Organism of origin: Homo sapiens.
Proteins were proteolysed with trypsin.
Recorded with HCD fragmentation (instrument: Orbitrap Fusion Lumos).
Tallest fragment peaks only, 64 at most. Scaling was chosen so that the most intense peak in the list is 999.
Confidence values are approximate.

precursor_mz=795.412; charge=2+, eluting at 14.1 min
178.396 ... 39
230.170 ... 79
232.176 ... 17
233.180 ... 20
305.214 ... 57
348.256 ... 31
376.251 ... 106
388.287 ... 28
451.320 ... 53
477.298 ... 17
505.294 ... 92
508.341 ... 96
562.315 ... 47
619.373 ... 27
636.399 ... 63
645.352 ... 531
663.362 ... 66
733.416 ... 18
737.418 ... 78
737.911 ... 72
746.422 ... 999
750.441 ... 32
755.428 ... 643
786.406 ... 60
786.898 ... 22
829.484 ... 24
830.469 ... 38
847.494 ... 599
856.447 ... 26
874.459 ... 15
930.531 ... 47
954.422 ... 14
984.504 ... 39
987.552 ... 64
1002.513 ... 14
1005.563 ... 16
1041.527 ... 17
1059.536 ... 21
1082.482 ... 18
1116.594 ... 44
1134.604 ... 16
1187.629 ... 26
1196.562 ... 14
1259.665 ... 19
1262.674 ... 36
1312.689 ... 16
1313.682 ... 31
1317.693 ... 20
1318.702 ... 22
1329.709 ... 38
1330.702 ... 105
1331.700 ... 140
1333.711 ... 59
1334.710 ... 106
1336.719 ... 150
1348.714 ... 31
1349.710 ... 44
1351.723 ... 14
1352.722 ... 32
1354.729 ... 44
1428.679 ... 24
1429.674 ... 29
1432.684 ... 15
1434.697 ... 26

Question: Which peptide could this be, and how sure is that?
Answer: [+304.2071]-AEGT[+79.9663]PNQGK[+304.2071]
Match probability: 99%

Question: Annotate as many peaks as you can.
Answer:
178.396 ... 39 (none)
230.170 ... 79 (none)
232.176 ... 17 (none)
233.180 ... 20 (none)
305.214 ... 57 (cleaved tag)
348.256 ... 31 (a1)
376.251 ... 106 (b1)
388.287 ... 28 (none)
451.320 ... 53 (y1)
477.298 ... 17 (a2)
505.294 ... 92 (b2)
508.341 ... 96 (y2)
562.315 ... 47 (b3)
619.373 ... 27 (y3-NH3)
636.399 ... 63 (y3)
645.352 ... 531 (b4-H3PO4)
663.362 ... 66 (none)
733.416 ... 18 (y4-NH3)
737.418 ... 78 (none)
737.911 ... 72 (none)
746.422 ... 999 (precursor-H3PO4²⁺)
750.441 ... 32 (y4)
755.428 ... 643 (none)
786.406 ... 60 (precursor-H2O²⁺)
786.898 ... 22 (precursor-NH3²⁺)
829.484 ... 24 (none)
830.469 ... 38 (y5-NH3)
847.494 ... 599 (y5)
856.447 ... 26 (b6-H3PO4)
874.459 ... 15 (none)
930.531 ... 47 (y6-H3PO4)
954.422 ... 14 (b6)
984.504 ... 39 (b7-H3PO4)
987.552 ... 64 (y7-H3PO4)
1002.513 ... 14 (none)
1005.563 ... 16 (none)
1041.527 ... 17 (b8-H3PO4)
1059.536 ... 21 (none)
1082.482 ... 18 (b7)
1116.594 ... 44 (y8-H3PO4)
1134.604 ... 16 (none)
1187.629 ... 26 (none)
1196.562 ... 14 (y8-H2O)
1259.665 ... 19 (none)
1262.674 ... 36 (none)
1312.689 ... 16 (none)
1313.682 ... 31 (none)
1317.693 ... 20 (none)
1318.702 ... 22 (none)
1329.709 ... 38 (none)
1330.702 ... 105 (none)
1331.700 ... 140 (none)
1333.711 ... 59 (none)
1334.710 ... 106 (none)
1336.719 ... 150 (none)
1348.714 ... 31 (none)
1349.710 ... 44 (none)
1351.723 ... 14 (none)
1352.722 ... 32 (none)
1354.729 ... 44 (none)
1428.679 ... 24 (none)
1429.674 ... 29 (none)
1432.684 ... 15 (none)
1434.697 ... 26 (none)

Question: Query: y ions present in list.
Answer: y1, y2, y3, y4 and y5.

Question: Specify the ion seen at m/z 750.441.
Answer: m/z 750.441 corresponds to y4, i.e. the last 4 residues (NQGK), charge 1+.

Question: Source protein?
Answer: Ribosome-binding protein 1 (RRBP1, Q9P2E9), residues 222 to 230.

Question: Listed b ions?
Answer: b1, b2, b3, b6 and b7.